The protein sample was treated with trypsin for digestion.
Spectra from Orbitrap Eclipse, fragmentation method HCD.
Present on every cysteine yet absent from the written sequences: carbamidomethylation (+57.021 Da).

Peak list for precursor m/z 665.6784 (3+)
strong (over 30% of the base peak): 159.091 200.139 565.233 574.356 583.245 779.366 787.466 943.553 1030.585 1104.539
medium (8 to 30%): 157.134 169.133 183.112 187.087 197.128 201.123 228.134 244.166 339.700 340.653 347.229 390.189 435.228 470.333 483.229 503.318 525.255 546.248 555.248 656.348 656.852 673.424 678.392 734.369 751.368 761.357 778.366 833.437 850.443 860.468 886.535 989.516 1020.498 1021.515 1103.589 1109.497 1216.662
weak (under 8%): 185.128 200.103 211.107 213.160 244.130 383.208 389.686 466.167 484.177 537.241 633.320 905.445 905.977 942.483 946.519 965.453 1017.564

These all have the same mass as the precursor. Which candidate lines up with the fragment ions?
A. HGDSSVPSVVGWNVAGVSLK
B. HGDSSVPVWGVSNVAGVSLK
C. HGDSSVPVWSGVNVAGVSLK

C fits best.

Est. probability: 0.99
Fragment matches:
ion	m/z
y3	347.229
y5	503.318
y6	574.356
y7	673.424
y8	787.466
y9	886.535
y10	943.553
y11	1030.585
y12	1216.662
b5	484.177
b6	583.245
b7++	340.653
b8	779.366
b8++	390.189
b9	965.453
b9++	483.229
b11	1109.497
b11++	555.248
b5-H2O	466.167
b6-H2O	565.233
b8-H2O	761.357
b11-H2O++	546.248
a8	751.368
internal VP-CO	169.133
internal SL-H2O	183.112
internal VP	197.128
internal SL	201.123
internal VAG	228.134
internal SGV	244.130
internal PVW	383.208
imm W	159.091